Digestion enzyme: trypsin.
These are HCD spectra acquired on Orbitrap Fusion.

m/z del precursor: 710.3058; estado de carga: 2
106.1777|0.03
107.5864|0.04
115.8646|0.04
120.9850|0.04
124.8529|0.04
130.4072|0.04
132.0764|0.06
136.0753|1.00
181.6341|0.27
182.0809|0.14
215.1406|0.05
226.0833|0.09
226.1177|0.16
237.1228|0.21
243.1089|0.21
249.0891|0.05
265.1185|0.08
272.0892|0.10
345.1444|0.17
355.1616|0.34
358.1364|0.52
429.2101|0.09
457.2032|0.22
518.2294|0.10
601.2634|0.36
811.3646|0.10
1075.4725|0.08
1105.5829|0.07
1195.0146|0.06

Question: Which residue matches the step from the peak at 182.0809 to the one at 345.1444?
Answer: That is a gap of 163.0635, so it matches tyrosine (Y) (residue mass 163.0633).

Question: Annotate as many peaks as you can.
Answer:
mz,ion
182.0809,y1
345.1444,y2
243.1089,b2
358.1364,b3
457.2032,b4
811.3646,b7
1075.4725,b9
226.0833,b2-NH3
429.2101,a4
226.1177,int. PQ
237.1228,int. YT-CO
265.1185,int. YT
355.1616,int. PQE
136.0753,Imm-Y

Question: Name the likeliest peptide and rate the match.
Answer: NQDVPQEYTYY
Certainty: 0.99

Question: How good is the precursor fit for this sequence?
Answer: The computed m/z is 710.3068; the error is therefore -1.4 ppm.